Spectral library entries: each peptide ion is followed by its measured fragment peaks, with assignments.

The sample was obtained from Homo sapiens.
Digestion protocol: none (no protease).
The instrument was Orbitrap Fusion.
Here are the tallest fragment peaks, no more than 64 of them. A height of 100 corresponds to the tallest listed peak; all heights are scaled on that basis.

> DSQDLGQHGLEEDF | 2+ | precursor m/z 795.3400
101.069 23
120.080 41 imm F
166.086 58 y1
173.475 25
175.071 15 a2
185.055 8 b2-18
202.082 8
203.066 17 b2
216.098 7 int SQ
219.134 7
227.066 11 int ED-18
235.107 11
241.081 8
244.092 30 int QD
245.076 11 int ED
263.102 11 y2-18
281.113 49 y2
313.114 23 b3-18
331.123 21 b3
356.107 20
380.167 7 int GQHG
411.115 12
428.140 17 b4-18
429.124 9 b4-17
437.213 6 int HGLE
446.151 52 b4
493.251 19
514.214 7
559.237 13 b5
608.277 7
622.294 20
681.282 21
721.363 8
735.375 14
751.335 24
784.824 12
828.351 12 y7-18
837.972 10
846.361 47 y7
850.404 18
853.381 11 a8
866.362 63
881.371 20 b8
938.395 42 b9
956.411 7 y8-18
961.437 16
979.449 34
1013.433 17 y9-18
1023.483 28 a10
1031.441 100 y9
1033.460 7 b10-18
1034.450 6 b10-17
1051.479 47 b10
1094.473 37
1144.524 35 y10
1162.509 6 b11-18
1163.494 7 b11-17
1180.517 56 b11
1204.522 10
1241.530 9
1259.549 39 y11
1309.567 37 b12
1370.581 6 y12-17
1424.593 21 b13
Est. probability: 0.99

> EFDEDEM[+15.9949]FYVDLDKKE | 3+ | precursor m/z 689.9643
102.054 14 a1
120.081 63 imm F
129.102 28
136.075 34 imm Y
173.473 38
213.086 4
217.082 10 int DE-28
231.112 96
231.248 4
244.128 17 int DK
245.076 33 int DE
249.123 62 a2
259.107 39 b2-18
268.165 4
268.625 5
276.155 20 y2
277.085 5 int EM[+15.9949]
279.962 5
328.114 6
355.870 4
359.281 5
360.103 7 int DED
374.134 19 b3-18
374.197 10 y6^2
387.507 5
392.113 14 int DEM[+15.9949]
404.250 37 y3
406.143 5
419.450 4
423.732 9 y7^2
442.274 9
457.771 5
458.174 8 int M[+15.9949]FY
489.146 5 int DEDE
503.142 18
519.278 26 y4
578.796 19 y9^2
585.919 6
600.160 7
605.339 15
620.316 11
632.361 28 y5
636.182 8
699.400 11
707.833 25 y11-18^2
716.839 12 y11^2
742.352 29 y12-64^2
747.388 100 y6
768.404 9
774.351 46 y12^2
797.865 6
806.870 6 y13-64^2
838.872 10 y13^2
846.455 99 y7
856.382 7
862.468 21
864.385 11
1009.519 73 y8
1156.583 65 y9
1172.543 8
1303.624 38 y10
1658.721 37 y13-18
1791.759 71 y14
1952.967 11
Est. probability: 0.99

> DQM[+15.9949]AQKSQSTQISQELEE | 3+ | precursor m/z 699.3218
101.071 9 imm Q
102.055 17 imm E
106.298 4
106.826 4
109.154 4
109.496 3
110.278 4
114.835 6
118.670 4
122.755 4
123.077 4
125.373 5
129.102 14
130.050 25 y1-18
132.499 6
135.368 5
144.145 5
148.060 46 y1
173.469 48
173.478 16
192.225 5
197.129 7
216.098 35 a2
241.082 46
243.134 17 int EL
244.093 16 b2
244.533 7
258.107 8 int QE
259.092 100 y2-18
277.104 29 y2
295.183 7
311.172 9
328.114 9
338.781 7
345.141 41 int SQE
356.723 10
372.176 7 y3-18
391.129 8 b3
458.224 12 int ISQE
462.165 13 b4
552.744 5
590.221 9 b5
601.454 9
616.769 16 b11-17^2
625.777 11
637.988 9
658.823 10
681.817 19 b12^2
733.444 9
751.544 10
773.054 9
818.110 9
854.382 9
933.407 15 b8
979.369 12
1103.476 23 b10-18
1175.505 12
1249.544 54 b11
1262.649 12
1342.343 11
1362.630 15 b12
1422.918 14
1618.176 14
1706.753 37 b15
Est. probability: 0.99

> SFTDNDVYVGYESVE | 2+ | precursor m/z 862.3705
100.414 3
101.463 3
102.054 7 imm E
106.285 4
112.970 5
116.697 5
116.958 6
119.209 5
126.758 5
130.049 5 y1-18
130.152 5
135.254 5
135.776 6
136.075 70 imm Y
148.060 33 y1
155.842 5
159.113 24
173.471 100
175.566 6
177.921 6
181.061 8
182.405 6
187.107 17
193.097 37
199.071 11
207.112 13 a2
221.091 29
235.107 18 b2
247.128 48 y2
293.112 10
298.139 9
329.143 13 int NDV
350.132 13 int GYE
362.133 10
389.183 12
419.155 27
437.166 14 int GYES
446.151 11 int TDND
449.201 13 int VGYE
483.865 12
490.229 20
518.222 32
536.232 11
593.218 10
662.242 55 b6-18
663.227 22 b6-17
680.250 16 b6
701.025 11
719.341 10
744.283 18
761.307 42 b7-18
762.291 12 b7-17
779.319 17 b7
789.165 21
804.673 29
879.342 12
888.438 11
917.257 23
924.371 21 b8-18
925.362 13 b8-17
942.384 17 b8
1041.457 14 b9
1346.983 20
Est. probability: 0.99

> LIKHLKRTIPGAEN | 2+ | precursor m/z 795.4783
110.070 2 imm H
115.333 1
129.102 5
142.955 1
168.495 1
171.463 1
173.466 1
173.476 10
179.786 1
181.466 1
183.160 1
191.911 1
199.180 2 a2
205.142 1
211.801 1
222.805 1
355.160 2 int PGAE
372.787 1
474.321 2 b4-18
487.214 16 y5
605.411 2 b5
629.417 2 b11^2
682.396 2 y12^2
682.896 6
857.450 2 y8
985.546 6 y9
1075.742 10 a9
1098.624 9 y10
1103.738 23 b9
1218.654 2 y11-17
1235.685 14 y11
1421.135 3
1457.891 18 b13
1572.927 31
1589.948 100 precursor
Est. probability: 0.99